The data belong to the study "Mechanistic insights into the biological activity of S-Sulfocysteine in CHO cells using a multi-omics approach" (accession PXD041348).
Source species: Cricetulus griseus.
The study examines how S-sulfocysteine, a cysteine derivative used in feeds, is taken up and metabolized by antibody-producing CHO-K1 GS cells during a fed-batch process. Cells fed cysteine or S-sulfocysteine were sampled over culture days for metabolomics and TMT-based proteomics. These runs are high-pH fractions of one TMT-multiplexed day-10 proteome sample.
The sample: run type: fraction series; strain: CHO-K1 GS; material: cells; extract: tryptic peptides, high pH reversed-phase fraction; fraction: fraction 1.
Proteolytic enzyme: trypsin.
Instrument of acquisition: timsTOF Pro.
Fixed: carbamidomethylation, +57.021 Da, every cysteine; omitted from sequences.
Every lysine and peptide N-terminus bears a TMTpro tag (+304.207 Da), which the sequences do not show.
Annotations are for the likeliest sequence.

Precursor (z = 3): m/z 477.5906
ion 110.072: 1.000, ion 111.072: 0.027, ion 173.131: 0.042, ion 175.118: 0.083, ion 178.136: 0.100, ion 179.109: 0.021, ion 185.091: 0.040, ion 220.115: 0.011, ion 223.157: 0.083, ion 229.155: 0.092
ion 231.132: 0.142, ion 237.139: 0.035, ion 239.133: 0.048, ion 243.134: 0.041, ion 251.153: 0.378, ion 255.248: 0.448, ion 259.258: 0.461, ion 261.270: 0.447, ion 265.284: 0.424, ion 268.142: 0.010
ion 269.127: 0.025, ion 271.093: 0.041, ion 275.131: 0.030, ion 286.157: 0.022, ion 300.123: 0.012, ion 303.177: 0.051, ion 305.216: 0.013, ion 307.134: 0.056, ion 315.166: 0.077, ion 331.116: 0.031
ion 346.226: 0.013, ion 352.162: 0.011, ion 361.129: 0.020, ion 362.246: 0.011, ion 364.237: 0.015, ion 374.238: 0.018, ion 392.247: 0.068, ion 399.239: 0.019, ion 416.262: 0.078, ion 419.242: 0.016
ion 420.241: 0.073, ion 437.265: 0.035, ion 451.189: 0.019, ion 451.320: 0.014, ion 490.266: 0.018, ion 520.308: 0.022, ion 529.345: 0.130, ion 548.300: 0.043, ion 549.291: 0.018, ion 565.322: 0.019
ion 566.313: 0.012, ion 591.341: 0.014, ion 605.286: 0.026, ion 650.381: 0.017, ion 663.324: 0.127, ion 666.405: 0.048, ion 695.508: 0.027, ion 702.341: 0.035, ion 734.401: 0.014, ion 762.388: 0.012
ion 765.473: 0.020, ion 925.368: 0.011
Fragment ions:
mz,ion
175.118,y1+
490.266,y4+
605.286,y5+
702.341,y6+
392.247,b1+
110.072,imm. H
305.216,intact tag
Rank 1: SHSLPDSLDR
Estimated confidence: high
Modifications: only the fixed ones; Theoretical neutral mass: 1429.7486 Da; Error: +1.0 ppm; Explained intensity: 23%; Backbone bonds with an ion: 5 of 9; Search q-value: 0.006; Order not shown by the fragments: H2-L4, S7-D9
Further peaks fit a co-eluting peptide: DQDVHIIQR, 3+, precursor 476.60. Ions: y2+ 303.177, y3+ 416.262, y4+ 529.345, b2+ 548.300, b3+ 663.324, y5+ 666.405, y6+ 765.473